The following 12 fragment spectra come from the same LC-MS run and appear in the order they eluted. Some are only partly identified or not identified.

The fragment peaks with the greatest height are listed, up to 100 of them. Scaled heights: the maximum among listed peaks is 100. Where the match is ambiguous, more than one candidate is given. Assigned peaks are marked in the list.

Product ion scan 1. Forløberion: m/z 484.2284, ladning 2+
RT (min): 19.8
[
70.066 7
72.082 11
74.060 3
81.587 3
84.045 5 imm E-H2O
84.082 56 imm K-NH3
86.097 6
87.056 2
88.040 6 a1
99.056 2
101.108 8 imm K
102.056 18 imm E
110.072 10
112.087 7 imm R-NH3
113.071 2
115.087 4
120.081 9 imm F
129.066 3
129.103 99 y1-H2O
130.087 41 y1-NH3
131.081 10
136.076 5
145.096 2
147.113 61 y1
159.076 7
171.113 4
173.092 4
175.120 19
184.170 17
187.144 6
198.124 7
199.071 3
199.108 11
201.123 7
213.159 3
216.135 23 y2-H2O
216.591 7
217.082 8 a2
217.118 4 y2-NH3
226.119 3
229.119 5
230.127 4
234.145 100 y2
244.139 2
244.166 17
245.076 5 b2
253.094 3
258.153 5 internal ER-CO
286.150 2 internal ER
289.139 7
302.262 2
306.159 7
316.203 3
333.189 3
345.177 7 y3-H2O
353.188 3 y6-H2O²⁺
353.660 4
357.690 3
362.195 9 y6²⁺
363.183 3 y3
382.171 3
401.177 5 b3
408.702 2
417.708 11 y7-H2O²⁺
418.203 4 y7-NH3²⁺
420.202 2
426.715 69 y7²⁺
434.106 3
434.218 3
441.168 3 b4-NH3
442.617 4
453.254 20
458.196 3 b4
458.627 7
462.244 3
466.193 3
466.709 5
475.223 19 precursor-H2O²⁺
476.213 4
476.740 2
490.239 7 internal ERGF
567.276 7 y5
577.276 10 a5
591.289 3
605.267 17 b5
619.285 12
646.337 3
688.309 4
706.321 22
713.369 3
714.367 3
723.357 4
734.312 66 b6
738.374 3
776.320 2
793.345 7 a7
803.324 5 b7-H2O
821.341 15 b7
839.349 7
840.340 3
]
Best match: DERGFESK
Reliability: 99%
Close rivals: none close
Mass error: +1.6 ppm
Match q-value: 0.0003
Protein's organism: Ectocarpus siliculosus
Precursor neutral mass: 966.442 Da

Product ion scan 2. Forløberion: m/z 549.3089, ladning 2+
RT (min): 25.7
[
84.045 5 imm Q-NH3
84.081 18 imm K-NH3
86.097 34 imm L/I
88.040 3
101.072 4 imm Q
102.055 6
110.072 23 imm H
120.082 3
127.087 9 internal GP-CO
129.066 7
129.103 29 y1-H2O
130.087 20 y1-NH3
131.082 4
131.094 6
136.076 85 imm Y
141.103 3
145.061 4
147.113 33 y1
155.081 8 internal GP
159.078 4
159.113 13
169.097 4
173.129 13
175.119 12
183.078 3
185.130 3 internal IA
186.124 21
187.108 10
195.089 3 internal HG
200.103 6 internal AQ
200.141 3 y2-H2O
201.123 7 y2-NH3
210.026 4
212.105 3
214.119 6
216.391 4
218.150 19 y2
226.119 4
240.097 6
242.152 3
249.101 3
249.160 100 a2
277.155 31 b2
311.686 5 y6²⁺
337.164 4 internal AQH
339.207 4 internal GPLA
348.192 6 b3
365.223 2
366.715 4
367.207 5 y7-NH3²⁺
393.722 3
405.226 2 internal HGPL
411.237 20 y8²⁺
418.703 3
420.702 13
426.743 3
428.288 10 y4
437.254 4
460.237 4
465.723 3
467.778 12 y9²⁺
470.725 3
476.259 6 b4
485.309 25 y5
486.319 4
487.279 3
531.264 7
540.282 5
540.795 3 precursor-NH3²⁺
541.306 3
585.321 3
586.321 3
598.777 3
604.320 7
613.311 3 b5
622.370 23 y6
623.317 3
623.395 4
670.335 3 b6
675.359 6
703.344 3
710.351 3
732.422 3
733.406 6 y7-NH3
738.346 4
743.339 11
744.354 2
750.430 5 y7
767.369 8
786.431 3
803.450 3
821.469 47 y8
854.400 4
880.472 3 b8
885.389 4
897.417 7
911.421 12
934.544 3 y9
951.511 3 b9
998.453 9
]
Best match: YIAQHGPLAK
Reliability: 99%
Close rivals: none close
Mass error: +0.3 ppm
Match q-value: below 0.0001
Protein's organism: Ectocarpus siliculosus
Precursor neutral mass: 1096.603 Da
Looks chimeric with: VSGSGSADYVR, 2+, precursor 549.26. Ions: y1 175.119, b2 187.108, y3 437.254, y5 623.317, y6 710.351, y7 767.369, y8 854.400, y9 911.421, y10 998.453

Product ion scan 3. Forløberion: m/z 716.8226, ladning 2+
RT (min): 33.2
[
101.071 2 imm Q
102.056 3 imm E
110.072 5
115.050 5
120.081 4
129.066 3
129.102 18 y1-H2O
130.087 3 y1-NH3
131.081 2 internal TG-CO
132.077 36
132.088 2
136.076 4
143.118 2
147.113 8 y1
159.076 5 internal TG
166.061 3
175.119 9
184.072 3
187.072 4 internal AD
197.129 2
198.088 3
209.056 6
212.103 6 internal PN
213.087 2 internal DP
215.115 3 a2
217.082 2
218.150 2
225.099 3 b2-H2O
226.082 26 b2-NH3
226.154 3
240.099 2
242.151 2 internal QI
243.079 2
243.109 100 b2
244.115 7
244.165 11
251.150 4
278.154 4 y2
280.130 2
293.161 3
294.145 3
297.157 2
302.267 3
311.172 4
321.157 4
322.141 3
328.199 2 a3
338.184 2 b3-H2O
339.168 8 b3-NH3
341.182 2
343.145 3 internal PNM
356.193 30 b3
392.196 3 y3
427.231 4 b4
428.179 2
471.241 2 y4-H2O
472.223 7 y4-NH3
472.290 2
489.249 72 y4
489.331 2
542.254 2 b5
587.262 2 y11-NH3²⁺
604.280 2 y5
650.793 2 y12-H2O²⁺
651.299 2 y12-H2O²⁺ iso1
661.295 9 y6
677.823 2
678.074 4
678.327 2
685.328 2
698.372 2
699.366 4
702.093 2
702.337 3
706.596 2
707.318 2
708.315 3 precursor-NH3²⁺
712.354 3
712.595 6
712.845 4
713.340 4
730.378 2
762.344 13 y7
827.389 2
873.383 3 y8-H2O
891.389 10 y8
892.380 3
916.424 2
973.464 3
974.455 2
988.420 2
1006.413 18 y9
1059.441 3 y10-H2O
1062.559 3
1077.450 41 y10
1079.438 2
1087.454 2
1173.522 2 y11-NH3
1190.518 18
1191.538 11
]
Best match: NQIADETGDPNMK
Reliability: 99%
Close rivals: none close
Mass error: +0.4 ppm
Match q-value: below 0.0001
Protein's organism: Ectocarpus siliculosus
Precursor neutral mass: 1431.631 Da

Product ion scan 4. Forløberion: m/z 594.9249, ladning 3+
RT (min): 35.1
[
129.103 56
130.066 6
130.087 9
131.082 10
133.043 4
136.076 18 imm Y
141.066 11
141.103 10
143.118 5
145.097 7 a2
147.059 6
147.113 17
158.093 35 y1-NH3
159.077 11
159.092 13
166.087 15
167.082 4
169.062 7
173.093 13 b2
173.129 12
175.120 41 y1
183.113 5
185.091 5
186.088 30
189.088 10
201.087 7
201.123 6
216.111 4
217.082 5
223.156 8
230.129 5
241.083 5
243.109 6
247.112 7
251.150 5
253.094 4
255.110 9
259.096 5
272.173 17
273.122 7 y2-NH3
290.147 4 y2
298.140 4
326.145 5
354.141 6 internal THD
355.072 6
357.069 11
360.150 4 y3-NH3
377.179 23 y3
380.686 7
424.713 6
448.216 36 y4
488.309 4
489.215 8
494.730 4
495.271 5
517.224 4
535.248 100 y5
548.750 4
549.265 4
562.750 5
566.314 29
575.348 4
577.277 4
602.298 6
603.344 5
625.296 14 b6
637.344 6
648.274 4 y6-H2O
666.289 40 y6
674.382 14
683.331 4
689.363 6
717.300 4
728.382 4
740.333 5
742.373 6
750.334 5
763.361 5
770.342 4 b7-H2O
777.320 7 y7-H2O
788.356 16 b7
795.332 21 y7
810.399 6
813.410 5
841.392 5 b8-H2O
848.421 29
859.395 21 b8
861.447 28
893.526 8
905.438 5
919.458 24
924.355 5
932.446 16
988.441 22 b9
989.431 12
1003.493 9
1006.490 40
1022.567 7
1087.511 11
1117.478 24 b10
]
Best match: ATVTHDYAEEMSASDR
Reliability: 99%
Close rivals: none close
Mass error: +0.1 ppm
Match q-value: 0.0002
Protein's organism: Ectocarpus siliculosus
Precursor neutral mass: 1781.753 Da

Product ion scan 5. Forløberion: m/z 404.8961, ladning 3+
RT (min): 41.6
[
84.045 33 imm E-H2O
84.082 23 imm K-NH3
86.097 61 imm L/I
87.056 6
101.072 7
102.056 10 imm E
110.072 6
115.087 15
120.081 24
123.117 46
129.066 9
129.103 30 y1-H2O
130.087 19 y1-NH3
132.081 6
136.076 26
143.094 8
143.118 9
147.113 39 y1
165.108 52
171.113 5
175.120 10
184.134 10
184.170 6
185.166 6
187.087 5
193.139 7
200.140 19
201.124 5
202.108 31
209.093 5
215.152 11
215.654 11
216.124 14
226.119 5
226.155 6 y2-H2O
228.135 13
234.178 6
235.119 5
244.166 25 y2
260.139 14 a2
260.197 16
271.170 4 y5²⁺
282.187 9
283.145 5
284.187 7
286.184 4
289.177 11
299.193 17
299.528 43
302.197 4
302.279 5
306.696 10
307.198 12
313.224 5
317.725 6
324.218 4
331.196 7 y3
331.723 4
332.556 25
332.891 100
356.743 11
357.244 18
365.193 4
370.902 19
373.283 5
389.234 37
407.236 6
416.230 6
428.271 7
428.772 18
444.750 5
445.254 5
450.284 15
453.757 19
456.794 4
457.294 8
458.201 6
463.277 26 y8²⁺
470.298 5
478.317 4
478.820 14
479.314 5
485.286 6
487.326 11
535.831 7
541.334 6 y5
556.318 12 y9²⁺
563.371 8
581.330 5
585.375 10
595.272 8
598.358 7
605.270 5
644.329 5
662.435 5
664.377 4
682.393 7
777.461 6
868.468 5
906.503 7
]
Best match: TWERVPLSPK
Reliability: 99%
Close rivals: none close
Mass error: +0.2 ppm
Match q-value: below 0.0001
Protein's organism: Ectocarpus siliculosus
Precursor neutral mass: 1211.666 Da

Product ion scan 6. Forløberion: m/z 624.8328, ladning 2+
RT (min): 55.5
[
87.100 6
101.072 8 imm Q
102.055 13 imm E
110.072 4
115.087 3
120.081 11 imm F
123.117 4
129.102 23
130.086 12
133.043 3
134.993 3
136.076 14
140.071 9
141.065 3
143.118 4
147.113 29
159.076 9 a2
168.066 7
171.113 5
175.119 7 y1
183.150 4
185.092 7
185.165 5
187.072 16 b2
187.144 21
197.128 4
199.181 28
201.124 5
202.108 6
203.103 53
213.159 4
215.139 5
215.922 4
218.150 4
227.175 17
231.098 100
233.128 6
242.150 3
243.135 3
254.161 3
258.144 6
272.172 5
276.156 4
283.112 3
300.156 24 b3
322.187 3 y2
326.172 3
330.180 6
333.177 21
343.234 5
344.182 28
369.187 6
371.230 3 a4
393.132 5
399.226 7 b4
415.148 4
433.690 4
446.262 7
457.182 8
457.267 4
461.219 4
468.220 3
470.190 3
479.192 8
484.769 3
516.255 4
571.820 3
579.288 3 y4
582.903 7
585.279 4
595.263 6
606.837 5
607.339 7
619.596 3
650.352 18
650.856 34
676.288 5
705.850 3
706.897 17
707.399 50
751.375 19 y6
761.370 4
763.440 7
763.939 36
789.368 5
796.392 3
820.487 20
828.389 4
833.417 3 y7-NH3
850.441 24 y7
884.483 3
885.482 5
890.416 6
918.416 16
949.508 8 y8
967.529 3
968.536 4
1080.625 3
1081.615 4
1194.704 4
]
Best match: GELVVTAQEFR
Reliability: 90%
Close rivals: none close
Mass error: +0.0 ppm
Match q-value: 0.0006
Protein's organism: Ectocarpus siliculosus
Precursor neutral mass: 1247.651 Da
Looks chimeric with: TEIIISATRPQNVLGEK, 3+, precursor 623.69. Ions: y1 147.113, b2 231.098, y2 276.156, y3 333.177, b3 344.182, y4 446.262, b4 457.267, y8 884.483

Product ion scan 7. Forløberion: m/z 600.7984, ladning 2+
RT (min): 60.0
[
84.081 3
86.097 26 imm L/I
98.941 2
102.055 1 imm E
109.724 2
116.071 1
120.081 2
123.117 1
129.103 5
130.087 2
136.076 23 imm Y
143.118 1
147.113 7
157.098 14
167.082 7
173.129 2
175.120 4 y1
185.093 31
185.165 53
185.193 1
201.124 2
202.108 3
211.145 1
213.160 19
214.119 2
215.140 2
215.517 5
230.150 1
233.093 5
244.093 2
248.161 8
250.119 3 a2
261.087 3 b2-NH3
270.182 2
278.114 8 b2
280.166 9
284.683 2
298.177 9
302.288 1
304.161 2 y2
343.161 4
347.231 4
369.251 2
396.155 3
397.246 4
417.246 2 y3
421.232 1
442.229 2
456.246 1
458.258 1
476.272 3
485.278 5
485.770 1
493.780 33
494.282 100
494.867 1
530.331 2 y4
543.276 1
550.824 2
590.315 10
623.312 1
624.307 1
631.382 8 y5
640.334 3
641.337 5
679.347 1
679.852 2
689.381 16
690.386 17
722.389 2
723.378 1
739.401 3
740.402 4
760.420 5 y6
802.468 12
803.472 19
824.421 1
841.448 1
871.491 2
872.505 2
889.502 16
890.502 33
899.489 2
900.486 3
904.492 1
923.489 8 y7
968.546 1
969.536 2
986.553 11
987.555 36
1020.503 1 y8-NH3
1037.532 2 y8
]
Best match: YNYETLLER
Reliability: 90%
Close rivals: none close
Mass error: -0.0 ppm
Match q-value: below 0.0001
Protein's organism: Ectocarpus siliculosus
Precursor neutral mass: 1199.582 Da
Looks chimeric with: VLPSIVNEVTK, 2+, precursor 599.86. Ions: y1 147.113, b2 213.160, y2 248.161, y3 347.231, b4 397.246, y4 476.272, y5 590.315, y6 689.381, y7 802.468, y8 889.502, y9 986.553

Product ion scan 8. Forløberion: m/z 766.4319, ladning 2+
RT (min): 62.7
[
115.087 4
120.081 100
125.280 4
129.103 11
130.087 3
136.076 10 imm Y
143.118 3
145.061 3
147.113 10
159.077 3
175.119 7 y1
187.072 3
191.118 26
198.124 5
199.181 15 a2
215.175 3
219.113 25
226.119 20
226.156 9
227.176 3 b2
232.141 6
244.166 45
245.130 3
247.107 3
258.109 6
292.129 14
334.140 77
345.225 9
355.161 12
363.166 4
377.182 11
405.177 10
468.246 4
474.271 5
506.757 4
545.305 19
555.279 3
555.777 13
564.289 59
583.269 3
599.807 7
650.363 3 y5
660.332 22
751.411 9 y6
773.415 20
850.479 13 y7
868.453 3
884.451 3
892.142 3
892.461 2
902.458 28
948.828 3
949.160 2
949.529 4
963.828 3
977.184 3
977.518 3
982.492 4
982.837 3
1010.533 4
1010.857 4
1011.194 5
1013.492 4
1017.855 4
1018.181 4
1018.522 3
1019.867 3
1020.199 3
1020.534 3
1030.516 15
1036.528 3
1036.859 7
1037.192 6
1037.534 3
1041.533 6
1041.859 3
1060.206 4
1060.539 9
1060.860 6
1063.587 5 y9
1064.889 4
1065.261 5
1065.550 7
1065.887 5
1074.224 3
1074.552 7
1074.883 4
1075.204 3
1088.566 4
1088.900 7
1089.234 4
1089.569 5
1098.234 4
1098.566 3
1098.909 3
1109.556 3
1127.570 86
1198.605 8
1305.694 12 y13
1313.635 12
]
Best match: LIGGGANVVTAQYLR
Reliability: 90%
Close rivals: none close
Mass error: -1.7 ppm
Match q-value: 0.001
Protein's organism: Ectocarpus siliculosus
Precursor neutral mass: 1530.849 Da
Looks chimeric with: FADAPQEIDAELGR, 2+, precursor 766.37. Ions: b2 219.113, y2 232.141, b3 334.140, y3 345.225, b4 405.177, y4 474.271, y5 545.305, y6 660.332, y7 773.415, y8 902.458, y9 1030.516, y10 1127.570, y11 1198.605, y12 1313.635

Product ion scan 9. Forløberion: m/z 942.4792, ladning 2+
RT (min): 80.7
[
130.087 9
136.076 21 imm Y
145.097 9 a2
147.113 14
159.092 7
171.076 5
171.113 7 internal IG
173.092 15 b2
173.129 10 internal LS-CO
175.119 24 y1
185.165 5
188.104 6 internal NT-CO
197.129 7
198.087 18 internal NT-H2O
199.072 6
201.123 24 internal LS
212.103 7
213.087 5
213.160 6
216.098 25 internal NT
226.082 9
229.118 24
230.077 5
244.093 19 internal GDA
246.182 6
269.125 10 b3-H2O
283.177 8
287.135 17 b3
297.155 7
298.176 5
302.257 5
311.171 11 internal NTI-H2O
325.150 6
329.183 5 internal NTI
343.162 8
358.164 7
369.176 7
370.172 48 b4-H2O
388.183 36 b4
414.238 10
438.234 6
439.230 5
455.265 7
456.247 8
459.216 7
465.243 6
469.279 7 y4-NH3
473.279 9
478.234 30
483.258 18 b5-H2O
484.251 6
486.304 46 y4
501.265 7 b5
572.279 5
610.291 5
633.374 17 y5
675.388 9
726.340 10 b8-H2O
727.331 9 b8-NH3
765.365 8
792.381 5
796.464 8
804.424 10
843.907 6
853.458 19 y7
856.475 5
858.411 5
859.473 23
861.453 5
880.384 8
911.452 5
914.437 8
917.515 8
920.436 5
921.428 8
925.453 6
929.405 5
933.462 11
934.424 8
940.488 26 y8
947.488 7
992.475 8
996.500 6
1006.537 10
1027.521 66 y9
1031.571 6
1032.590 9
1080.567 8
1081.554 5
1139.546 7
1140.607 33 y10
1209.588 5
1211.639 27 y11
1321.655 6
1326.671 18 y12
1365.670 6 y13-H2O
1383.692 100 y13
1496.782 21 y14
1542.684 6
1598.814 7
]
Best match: TANTIGDALSSGYFPTLR
Reliability: 99%
Close rivals: none close
Mass error: +0.7 ppm
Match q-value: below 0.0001
Protein's organism: Ectocarpus siliculosus
Precursor neutral mass: 1882.944 Da

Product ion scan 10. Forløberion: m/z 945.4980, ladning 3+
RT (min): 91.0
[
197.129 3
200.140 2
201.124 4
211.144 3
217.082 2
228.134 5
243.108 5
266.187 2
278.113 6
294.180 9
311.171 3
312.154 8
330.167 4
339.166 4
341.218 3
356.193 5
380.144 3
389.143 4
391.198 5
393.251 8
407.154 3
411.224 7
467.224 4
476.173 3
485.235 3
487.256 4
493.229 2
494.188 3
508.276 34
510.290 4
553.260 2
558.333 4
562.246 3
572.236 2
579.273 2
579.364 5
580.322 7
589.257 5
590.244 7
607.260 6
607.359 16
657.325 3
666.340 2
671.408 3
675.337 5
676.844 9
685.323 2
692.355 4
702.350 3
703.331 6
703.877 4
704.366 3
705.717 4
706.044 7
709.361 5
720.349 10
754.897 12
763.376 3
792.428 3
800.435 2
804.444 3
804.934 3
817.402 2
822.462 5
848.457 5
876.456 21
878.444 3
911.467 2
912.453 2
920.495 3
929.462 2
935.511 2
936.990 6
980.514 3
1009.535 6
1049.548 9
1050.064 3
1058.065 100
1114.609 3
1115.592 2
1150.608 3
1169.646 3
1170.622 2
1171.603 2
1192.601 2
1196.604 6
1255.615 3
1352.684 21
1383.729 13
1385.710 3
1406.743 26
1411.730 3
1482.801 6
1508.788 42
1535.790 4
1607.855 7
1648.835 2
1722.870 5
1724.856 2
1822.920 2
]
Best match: no reliable match
Precursor neutral mass: 2833.472 Da
Several fragments fit a peptide of similar m/z: QNLEPLFEQYINNLR, 2+, precursor 945.99. Ions: b2 243.108, b3 356.193, b4 485.235, y7 920.495, y9 1196.604, y11 1406.743, y12 1535.790

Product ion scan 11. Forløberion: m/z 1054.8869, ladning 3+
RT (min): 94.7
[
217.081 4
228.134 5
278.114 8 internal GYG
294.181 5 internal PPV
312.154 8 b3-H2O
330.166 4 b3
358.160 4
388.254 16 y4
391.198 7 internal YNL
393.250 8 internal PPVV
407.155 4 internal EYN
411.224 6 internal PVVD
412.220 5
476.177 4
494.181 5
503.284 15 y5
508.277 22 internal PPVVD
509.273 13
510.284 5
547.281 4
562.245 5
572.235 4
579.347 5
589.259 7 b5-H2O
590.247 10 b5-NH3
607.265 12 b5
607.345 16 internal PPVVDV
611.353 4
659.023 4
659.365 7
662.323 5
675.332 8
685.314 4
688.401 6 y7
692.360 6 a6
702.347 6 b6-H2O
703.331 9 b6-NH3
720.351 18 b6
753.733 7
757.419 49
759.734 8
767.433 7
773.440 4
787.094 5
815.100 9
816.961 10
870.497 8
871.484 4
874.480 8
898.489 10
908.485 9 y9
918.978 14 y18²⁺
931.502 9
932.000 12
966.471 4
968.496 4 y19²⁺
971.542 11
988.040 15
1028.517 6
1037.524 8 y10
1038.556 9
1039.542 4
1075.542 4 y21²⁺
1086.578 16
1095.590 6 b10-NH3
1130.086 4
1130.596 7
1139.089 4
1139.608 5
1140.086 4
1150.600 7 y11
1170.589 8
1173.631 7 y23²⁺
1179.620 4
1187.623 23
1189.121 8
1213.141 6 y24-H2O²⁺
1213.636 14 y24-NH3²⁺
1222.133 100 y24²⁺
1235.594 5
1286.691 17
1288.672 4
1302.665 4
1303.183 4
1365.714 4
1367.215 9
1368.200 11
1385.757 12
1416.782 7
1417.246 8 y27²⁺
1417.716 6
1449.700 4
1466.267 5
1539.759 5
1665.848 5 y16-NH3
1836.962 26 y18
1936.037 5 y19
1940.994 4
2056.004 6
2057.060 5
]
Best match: LSEYNLPPVVDVPGGFNTLLEGYGKDGALK
Reliability: 90%
Close rivals: none close
Mass error: +3.3 ppm
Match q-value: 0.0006
Protein's organism: Ectocarpus siliculosus
Precursor neutral mass: 3161.639 Da

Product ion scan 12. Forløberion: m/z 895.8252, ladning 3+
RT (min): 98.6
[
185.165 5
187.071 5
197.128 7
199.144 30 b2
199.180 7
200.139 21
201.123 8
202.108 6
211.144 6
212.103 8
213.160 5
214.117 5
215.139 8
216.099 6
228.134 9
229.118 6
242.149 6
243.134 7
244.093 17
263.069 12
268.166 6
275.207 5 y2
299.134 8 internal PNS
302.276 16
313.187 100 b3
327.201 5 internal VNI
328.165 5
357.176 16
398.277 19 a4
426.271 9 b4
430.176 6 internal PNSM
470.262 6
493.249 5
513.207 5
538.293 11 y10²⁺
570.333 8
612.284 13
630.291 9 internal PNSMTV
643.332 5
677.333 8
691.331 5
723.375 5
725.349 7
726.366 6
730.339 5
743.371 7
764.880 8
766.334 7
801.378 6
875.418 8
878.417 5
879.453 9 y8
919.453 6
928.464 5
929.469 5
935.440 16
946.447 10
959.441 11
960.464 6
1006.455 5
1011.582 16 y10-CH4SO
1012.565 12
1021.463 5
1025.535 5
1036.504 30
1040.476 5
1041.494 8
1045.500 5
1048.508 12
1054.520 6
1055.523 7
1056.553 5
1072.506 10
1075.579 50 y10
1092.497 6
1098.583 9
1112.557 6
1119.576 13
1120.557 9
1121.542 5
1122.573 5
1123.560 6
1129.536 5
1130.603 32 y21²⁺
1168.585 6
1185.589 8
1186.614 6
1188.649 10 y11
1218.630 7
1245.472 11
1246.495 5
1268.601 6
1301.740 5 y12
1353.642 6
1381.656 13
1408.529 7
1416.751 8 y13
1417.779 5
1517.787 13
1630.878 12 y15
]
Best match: VVNIPNSMTVLTDLLPVSLAM(ox)ADKK
Reliability: 90%
Close rivals: none close
Mass error: +1.7 ppm
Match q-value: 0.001
Protein's organism: Ectocarpus siliculosus
Precursor neutral mass: 2684.454 Da

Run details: The origin of the sample is Ectocarpus siliculosus. Sample conditions: strain: Ec32; material: histones from isolated nuclei; extract: acid-extracted histones, SDS-PAGE gel band, protease digest. The protease here was trypsin. Instrument: Q Exactive HF-X (fragmentation by HCD).